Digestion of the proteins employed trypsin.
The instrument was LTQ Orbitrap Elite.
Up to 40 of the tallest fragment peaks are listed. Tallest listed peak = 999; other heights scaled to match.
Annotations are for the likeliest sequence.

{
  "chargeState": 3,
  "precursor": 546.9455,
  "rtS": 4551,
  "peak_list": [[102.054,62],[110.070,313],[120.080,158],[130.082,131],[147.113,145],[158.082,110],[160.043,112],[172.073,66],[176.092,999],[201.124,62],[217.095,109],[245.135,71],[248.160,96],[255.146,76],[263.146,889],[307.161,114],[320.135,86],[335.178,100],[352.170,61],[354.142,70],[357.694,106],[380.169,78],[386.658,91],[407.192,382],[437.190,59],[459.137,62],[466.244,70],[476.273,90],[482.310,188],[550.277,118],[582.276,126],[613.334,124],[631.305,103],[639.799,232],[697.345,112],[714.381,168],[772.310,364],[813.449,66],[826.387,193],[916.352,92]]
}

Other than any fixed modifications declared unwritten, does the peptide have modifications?
No, there is none to report.

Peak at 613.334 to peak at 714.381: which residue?
It works out to 101.047, which fits threonine (T) (residue mass 101.048).

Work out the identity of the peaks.
mz,ion
102.054,immonium E
110.070,immonium H
120.080,immonium F
147.113,y1
172.073,b3
248.160,y2
354.142,THD internal
357.694,y6^2+
380.169,b5
437.190,b6
476.273,y4
550.277,b7
613.334,y5
639.799,b13^2+
697.345,b8
714.381,y6
813.449,y7
826.387,b9

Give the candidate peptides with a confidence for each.
GGGAHGIFEVTHDITK
Posterior probability: 99%

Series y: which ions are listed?
y1, y2, y4, y5, y6 and y7.

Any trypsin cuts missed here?
No missed cleavages.

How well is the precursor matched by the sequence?
Calculated m/z 546.9460 implies an error of -0.9 ppm.